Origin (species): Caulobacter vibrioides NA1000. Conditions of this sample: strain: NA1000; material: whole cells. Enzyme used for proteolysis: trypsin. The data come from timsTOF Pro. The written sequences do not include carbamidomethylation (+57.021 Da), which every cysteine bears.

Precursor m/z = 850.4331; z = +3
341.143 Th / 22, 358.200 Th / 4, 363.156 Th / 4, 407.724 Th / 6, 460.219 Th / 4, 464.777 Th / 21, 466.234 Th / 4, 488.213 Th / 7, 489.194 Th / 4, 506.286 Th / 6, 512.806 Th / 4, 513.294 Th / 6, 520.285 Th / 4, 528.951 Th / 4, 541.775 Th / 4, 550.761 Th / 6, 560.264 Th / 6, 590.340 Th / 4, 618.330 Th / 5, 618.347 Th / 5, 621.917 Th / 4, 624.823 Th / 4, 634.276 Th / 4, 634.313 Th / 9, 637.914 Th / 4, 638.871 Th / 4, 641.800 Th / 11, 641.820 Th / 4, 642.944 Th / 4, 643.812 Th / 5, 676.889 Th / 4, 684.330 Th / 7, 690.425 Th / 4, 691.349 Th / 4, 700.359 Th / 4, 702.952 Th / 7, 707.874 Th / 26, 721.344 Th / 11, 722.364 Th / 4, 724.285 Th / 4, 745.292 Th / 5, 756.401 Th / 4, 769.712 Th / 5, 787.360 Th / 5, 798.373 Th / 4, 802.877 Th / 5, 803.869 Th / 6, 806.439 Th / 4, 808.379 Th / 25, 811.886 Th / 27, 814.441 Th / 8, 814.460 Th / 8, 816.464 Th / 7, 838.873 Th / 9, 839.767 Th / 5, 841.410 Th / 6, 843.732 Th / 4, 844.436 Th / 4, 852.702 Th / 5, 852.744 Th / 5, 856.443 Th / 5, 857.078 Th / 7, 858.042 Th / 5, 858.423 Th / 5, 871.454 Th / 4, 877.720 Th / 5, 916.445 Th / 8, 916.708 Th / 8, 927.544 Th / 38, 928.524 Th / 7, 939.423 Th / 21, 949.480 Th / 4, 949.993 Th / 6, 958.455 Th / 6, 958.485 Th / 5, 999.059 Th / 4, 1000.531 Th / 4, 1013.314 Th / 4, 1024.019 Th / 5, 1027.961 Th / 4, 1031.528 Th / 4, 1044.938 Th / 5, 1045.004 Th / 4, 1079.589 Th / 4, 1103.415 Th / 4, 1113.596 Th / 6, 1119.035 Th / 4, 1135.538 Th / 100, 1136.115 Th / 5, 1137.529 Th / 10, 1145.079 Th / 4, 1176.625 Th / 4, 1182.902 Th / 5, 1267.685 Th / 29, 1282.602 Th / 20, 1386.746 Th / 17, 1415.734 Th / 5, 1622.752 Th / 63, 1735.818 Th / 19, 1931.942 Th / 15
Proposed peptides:
1) SRFNLPVLPAGDFPVMSSDGLSSR, near certain
Calculated monoisotopic mass: 2548.2744 Da; Mass error: +1.2 ppm; Bonds covered: 12 of 23; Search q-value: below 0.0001; From protein: Beta sliding clamp (dnaN, B8GXP6); Species: Caulobacter vibrioides; Precursor neutral mass: 2548.277 Da; Order taken from the database: S1-L5, A10-D12, D19-R24
Peak annotations: 1135.538: y11, 1622.752: y16, 927.544: b8, 1267.685: b12, 811.886: y16++, 707.874: b13++, 808.379: y8, 341.143: int(PAGD), 939.423: y9, 1282.602: y12, 1735.818: y17, 1931.942: y19, 641.800: y12++, 721.344: y7, 634.313: y6, 814.460: b7, 488.213: int(PAGDF), 949.993: b18-NH3++, 618.330: b5, 958.485: b18++, 802.877: y16-H2O++, 844.436: p-H2O+++, 871.454: b16++, 512.806: b9++, 756.401: b14++, 949.480: b18-H2O++, 358.200: b6++, 1145.079: y22-NH3++, 590.340: a5